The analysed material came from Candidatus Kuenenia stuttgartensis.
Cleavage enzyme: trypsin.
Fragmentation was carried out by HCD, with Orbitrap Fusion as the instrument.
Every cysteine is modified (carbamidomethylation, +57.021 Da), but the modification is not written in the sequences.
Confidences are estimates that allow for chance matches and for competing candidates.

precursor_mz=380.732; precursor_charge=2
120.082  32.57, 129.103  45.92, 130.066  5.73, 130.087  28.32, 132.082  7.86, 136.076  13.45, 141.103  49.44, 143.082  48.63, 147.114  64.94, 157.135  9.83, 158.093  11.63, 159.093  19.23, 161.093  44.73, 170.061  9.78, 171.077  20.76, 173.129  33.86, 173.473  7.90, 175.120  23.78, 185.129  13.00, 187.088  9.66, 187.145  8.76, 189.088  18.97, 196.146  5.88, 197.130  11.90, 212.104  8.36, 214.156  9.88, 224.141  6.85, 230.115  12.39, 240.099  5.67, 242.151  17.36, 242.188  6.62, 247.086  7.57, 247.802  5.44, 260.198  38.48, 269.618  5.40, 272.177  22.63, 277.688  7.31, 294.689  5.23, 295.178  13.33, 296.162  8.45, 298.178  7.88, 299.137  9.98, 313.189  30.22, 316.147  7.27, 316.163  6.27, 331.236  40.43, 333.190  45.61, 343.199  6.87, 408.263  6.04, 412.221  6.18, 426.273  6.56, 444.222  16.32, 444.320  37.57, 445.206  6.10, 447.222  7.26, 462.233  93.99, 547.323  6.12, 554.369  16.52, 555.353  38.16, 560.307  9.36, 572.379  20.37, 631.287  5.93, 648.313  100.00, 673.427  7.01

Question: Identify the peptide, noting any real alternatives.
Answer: STQLALK
Posterior probability: 99%

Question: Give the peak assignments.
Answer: {"y1 +K": 147.114, "y2 +L": 260.198, "y3 +A": 331.236, "y4 +L": 444.320, "y5 +Q": 572.379, "y6 +T": 673.427, "b2 +ST": 189.088, "y1-18": 129.103, "y1-17": 130.087, "y2-18": 242.188, "y5-17": 555.353, "b2-18": 171.077, "b3-18": 299.137, "b4-18": 412.221, "a2": 161.093, "internal-QLA": 313.189, "internal-TQL": 343.199, "internal-QLAL": 426.273}

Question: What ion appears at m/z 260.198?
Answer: The ion y2 accounts for m/z 260.198: the last 2 residues (LK), charge 1+.

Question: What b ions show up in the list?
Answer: b2.

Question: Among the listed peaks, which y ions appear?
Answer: y1, y2, y3, y4, y5 and y6.